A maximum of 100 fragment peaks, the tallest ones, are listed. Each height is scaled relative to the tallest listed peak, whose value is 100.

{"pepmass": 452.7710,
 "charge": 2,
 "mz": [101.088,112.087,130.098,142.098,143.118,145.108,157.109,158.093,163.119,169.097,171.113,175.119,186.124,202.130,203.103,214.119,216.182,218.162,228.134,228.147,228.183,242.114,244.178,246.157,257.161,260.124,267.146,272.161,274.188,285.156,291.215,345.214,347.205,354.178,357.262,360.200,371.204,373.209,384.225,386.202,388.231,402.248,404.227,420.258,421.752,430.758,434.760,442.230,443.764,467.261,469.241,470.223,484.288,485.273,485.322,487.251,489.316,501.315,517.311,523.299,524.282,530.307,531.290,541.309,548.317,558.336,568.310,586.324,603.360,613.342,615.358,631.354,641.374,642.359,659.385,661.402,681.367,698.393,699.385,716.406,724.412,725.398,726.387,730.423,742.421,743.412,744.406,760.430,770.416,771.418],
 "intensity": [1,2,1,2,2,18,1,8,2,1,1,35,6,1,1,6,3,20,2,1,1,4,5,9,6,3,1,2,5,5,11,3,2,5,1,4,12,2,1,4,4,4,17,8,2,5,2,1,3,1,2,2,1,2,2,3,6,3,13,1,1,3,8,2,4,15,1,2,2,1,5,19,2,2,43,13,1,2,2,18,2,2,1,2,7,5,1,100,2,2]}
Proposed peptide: [+144.1021]-TTGINVR
Conf.: 99%
Formula: C35[13C]3H69N12[15N]O12
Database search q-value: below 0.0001
Protein match: T-complex protein 1 subunit delta (Cct4, P80315)
Precursor neutral mass: 903.527 Da
Peak identities: 659.385 = y6, 175.119 = y1, 218.162 = a1, 631.354 = b5, 145.108 = cleaved tag, 404.227 = b3, 558.336 = y5, 517.311 = b4, 371.204 = y3-NH3, 246.157 = b1, 158.093 = y1-NH3, 257.161 = y2-NH3, 186.124 = internal NV-CO, 489.316 = a4, 214.119 = internal NV, 285.156 = internal GIN, 274.188 = y2, 388.231 = y3, 386.202 = internal TGIN, 443.764 = parent-H2O++, 501.315 = y4, 641.374 = y6-H2O, 112.087 = Imm-R-NH3, 541.309 = y5-NH3, 228.134 = internal IN, 347.205 = b2, 143.118 = internal GI-CO, 730.423 = b6, 603.360 = a5, 642.359 = y6-NH3, 272.161 = internal TGI, 384.225 = internal GINV, 157.109 = y1-H2O, 613.342 = b5-H2O, 171.113 = internal GI, 484.288 = y4-NH3

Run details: Sample origin: Mus musculus. Sample conditions: material: sperm; itraq mix: Cmtm4 knockout and wild type. Proteins were cut into peptides with trypsin. Acquisition was done on Q Exactive.